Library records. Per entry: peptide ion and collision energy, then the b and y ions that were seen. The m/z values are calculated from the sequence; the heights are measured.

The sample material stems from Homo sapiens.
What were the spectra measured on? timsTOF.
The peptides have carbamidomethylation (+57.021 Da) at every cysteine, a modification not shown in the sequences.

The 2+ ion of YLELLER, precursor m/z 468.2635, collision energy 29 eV
(277.155) 0.399 = b2;
(304.162) 0.307 = y2;
(406.197) 0.174 = b3;
(417.246) 0.454 = y3;
(530.330) 0.449 = y4;
(659.372) 1.000 = y5;
(772.456) 0.688 = y6

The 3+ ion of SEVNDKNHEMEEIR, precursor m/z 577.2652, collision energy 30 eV
(288.203) 0.712 = y2;
(545.220) 0.703 = b5;
(546.288) 0.567 = y4;
(593.288) 0.577 = y9++;
(650.801) 0.522 = y10++;
(677.329) 0.504 = y5;
(707.823) 0.549 = y11++;
(757.357) 0.928 = y12++;
(806.371) 0.378 = y6;
(821.878) 1.000 = y13++;
(1057.473) 0.126 = y8

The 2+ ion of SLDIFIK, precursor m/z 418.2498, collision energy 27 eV
(201.123) 0.365 = b2;
(260.197) 0.293 = y2;
(316.150) 0.269 = b3;
(407.265) 0.297 = y3;
(429.234) 0.072 = b4;
(520.349) 0.290 = y4;
(576.303) 0.314 = b5;
(635.376) 1.000 = y5;
(748.460) 0.121 = y6

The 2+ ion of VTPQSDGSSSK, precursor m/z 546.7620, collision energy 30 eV
(201.123) 0.753 = b2;
(465.230) 0.796 = y5;
(580.257) 0.290 = y6;
(667.289) 1.000 = y7;
(795.348) 0.556 = y8;
(892.401) 0.537 = y9;
(993.448) 0.420 = y10

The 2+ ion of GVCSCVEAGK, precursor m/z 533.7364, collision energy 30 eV
(275.171) 0.290 = y3;
(317.128) 0.420 = b3;
(404.214) 0.883 = y4;
(503.282) 0.296 = y5;
(564.190) 0.216 = b5;
(663.313) 0.352 = y6;
(750.345) 0.358 = y7;
(910.376) 1.000 = y8

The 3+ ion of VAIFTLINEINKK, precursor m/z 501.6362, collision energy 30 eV
(275.208) 0.573 = y2;
(502.335) 1.000 = y4;
(610.356) 0.373 = y10++;
(631.377) 0.464 = y5;
(745.420) 0.673 = y6;
(858.504) 0.482 = y7;
(971.588) 0.500 = y8;
(1072.636) 0.391 = y9